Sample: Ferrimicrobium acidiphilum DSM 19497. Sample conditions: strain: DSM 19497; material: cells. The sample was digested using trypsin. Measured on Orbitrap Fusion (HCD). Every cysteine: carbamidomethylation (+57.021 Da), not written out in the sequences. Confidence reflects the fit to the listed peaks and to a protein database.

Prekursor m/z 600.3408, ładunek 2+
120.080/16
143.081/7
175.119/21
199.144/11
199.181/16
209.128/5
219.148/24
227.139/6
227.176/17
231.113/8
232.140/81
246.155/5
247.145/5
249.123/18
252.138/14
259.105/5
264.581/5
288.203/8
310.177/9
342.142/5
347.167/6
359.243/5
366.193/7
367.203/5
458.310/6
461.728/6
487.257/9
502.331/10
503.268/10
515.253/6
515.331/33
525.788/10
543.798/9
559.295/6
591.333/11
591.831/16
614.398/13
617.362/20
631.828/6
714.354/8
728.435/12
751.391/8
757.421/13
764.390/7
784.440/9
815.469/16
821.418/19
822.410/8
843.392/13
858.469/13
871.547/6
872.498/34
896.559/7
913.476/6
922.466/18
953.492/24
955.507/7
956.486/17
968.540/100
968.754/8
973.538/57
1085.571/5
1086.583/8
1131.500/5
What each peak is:
175.12  y(1)
232.14  y(2)
347.17  y(3)
503.27  y(4)
366.19  y(6)^2+
487.26  y(8)^2+
1086.58  y(9)
543.80  y(9)^2+
227.18  b(2)
968.54  b(8)
714.35  y(6)-NH3
843.39  y(7)-NH3
956.49  y(8)-NH3
199.18  a(2)
591.33  parent-H2O^2+
591.83  parent-NH3^2+
Possible sequences:
- LLLEIDRDGR, probability 0.99
Precursor mass error: +0.1 ppm; Organism: Ferrimicrobium acidiphilum; Stretches of unproven order: L3-E4, I5-D6
Looks chimeric with: QFTGM[+15.9949]DTLIR (2+, m/z 599.30): y(2) 288.20, y(4) 502.33, y(5) 617.36, y(7) 821.42, y(8) 922.47